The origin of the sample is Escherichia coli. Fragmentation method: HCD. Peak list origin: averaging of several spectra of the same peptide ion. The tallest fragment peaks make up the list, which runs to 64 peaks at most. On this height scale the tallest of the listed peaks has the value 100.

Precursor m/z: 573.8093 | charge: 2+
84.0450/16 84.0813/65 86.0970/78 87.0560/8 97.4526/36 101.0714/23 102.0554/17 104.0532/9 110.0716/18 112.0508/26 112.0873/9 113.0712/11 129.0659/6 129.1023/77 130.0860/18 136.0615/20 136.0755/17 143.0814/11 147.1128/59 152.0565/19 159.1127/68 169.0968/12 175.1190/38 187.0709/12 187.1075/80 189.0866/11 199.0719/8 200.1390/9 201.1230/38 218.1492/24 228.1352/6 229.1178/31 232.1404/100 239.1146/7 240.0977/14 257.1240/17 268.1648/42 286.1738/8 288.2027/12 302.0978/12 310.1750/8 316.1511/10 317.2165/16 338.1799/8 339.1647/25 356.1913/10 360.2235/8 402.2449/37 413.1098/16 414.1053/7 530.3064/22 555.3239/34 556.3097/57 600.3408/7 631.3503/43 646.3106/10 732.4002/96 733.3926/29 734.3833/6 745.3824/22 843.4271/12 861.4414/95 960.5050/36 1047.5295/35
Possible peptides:
  VSVETTQGLGR (prob. 0.99)
Modifications: none
Formula: C47H83N15O18
Calculated monoisotopic mass: 1145.6041 Da
Matched intensity: 57%
Bonds covered: 9 of 10
Organism: Escherichia coli
Residues whose order the peaks leave open: G8-L9
Fragment annotation: 84.0450 (imm. E-H2O) | 86.0970 (imm. L/I) | 101.0714 (imm. Q) | 102.0554 (imm. E) | 112.0873 (imm. R-NH3) | 159.1127 (a2) | 169.0968 (b2-H2O) | 175.1190 (y1) | 187.1075 (b2) | 201.1230 (int(VE-CO)) | 228.1352 (int(GLG)) | 229.1178 (int(VE)) | 232.1404 (y2) | 268.1648 (b3-H2O) | 286.1738 (b3) | 316.1511 (int(SVE)) | 356.1913 (int(QGLG)) | 402.2449 (y4) | 530.3064 (y5) | 631.3503 (y6) | 732.4002 (y7) | 733.3926 (y7 M+1) | 734.3833 (y7 M+2) | 843.4271 (y8-H2O) | 861.4414 (y8) | 960.5050 (y9) | 1047.5295 (y10)